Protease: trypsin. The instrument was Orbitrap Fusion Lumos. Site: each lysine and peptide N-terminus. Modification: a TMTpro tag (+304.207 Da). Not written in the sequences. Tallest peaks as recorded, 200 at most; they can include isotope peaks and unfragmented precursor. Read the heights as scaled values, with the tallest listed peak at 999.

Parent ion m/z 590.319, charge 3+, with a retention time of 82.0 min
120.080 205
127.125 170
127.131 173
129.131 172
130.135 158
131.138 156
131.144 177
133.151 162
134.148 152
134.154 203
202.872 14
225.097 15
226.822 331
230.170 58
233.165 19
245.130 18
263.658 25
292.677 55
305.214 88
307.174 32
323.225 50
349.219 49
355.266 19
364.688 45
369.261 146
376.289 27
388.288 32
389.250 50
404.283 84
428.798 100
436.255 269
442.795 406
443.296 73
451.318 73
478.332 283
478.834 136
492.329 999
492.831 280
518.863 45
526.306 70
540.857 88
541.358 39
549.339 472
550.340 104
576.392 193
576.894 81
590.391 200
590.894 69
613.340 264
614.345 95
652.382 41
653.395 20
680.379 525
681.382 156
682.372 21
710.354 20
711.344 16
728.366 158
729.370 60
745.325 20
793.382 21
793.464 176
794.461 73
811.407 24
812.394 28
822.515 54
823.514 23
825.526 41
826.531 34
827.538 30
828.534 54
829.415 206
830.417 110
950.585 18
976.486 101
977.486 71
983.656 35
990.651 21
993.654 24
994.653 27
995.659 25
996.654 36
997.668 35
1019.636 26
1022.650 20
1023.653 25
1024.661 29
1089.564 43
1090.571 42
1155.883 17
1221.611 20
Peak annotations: [(389.250, "y3 +TIR"), (526.306, "y4 +H"), (263.658, "y4(2+)"), (613.340, "y5 +S"), (307.174, "y5(2+)"), (728.366, "y6 +N[Deamidated]"), (364.688, "y6(2+)"), (829.415, "y7 +T"), (976.486, "y8 +F"), (1089.564, "y9 +L"), (436.255, "b1 +M"), (549.339, "b2 +I"), (680.379, "b3 +M"), (793.464, "b4 +L"), (710.354, "y6-H2O"), (711.344, "y6-NH3"), (811.407, "y7-H2O"), (812.394, "y7-NH3"), (652.382, "a3"), (225.097, "internal SH"), (245.130, "internal IM"), (120.080, "Imm-F"), (305.214, "tag ion"), (127.125, "reporter"), (127.131, "reporter"), (129.131, "reporter"), (130.135, "reporter"), (131.138, "reporter"), (131.144, "reporter"), (133.151, "reporter"), (134.148, "reporter"), (134.154, "reporter"), (550.340, "b2 isotope"), (614.345, "y5 isotope"), (681.382, "b3 isotope"), (729.370, "y6 isotope"), (794.461, "b4 isotope"), (830.417, "y7 isotope"), (977.486, "y8 isotope"), (1090.571, "y9 isotope")]
Rank 1: MIMLFTN[Deamidated]SHTIR
Estimated confidence: 99%
PTMs: deamidation on N7
Theoretical neutral mass: 1767.9336 Da
Neutral mass: 1767.935 Da